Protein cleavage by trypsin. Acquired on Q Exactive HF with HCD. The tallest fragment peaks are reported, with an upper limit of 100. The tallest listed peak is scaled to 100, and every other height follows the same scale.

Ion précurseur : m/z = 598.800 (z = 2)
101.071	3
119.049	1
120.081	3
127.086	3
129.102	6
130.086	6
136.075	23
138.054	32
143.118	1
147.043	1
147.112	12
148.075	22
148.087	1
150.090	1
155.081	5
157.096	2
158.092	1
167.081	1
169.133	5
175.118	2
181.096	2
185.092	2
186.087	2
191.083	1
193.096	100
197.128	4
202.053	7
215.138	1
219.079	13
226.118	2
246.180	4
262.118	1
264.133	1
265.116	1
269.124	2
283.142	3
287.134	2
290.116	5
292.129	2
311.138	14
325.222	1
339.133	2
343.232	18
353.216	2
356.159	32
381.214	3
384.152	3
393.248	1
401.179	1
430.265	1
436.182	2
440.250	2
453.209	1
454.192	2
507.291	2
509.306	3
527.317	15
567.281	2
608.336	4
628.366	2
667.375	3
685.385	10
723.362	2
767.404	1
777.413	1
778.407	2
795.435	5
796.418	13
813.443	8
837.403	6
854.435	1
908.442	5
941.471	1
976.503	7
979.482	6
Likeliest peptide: [+57.0215]-YYQGTPSPVK
Conf.: 0.85
Next best: anything else 0.15
Modifications: carbamidomethylation on the N-terminus
Elemental formula: C55H81N13O17
Matched intensity: 64%
Cleavages seen: 9 of 9
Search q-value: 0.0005
Neutral mass: 1195.585 Da
Residues whose order the peaks leave open: none
Assigned peaks: 193.096 (a(1)), 356.159 (a(2)), 136.075 (Imm-Y), 343.232 (y(3)), 527.317 (y(5)), 796.418 (y(8)-NH3), 147.112 (y(1)), 685.385 (y(7)), 813.443 (y(8)), 976.503 (y(9)), 129.102 (y(1)-H2O), 130.086 (y(1)-NH3), 169.133 (int(PV-CO)), 795.435 (y(8)-H2O), 246.180 (y(2)), 197.128 (int(PV)), 384.152 (b(2)), 667.375 (y(7)-H2O), 101.071 (Imm-Q), 509.306 (y(5)-H2O), 381.214 (int(PSPV)), 185.092 (int(PS)), 269.124 (int(QGT-H2O)), 157.096 (int(PS-CO)), 287.134 (int(QGT)), 628.366 (y(6)), 186.087 (int(QG)), 292.129 (int(YQ)), 264.133 (int(YQ-CO)), 167.081 (int(PS-H2O)), 430.265 (y(4)), 325.222 (y(3)-H2O), 158.092 (int(QG-CO))